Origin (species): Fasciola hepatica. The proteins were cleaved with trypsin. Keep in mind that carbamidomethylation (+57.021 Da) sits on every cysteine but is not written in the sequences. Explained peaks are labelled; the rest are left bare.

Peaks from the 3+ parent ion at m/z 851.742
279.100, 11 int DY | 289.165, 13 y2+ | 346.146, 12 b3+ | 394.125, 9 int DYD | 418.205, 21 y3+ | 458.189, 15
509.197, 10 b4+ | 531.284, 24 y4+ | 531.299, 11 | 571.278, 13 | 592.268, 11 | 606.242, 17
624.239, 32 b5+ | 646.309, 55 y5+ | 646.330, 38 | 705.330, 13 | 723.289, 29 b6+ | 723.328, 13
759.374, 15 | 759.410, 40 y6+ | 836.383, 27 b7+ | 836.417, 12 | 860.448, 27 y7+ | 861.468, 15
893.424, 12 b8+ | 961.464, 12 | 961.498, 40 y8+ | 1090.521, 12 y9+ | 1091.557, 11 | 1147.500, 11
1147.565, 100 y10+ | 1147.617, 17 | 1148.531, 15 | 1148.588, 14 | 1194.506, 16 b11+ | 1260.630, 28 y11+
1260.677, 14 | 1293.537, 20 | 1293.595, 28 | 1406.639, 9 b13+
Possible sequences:
* VMDYDVIGADDVIGETTIDLENR (99%)
Chemical formula: C108H173N27O42S
Calculated mass: 2552.1952 Da
Share of listed intensity explained: 62%
Bond coverage: 17 of 22
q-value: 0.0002
Protein's organism: Fasciola hepatica
Stretches of unproven order: V1-D3, A9-D11, N22-R23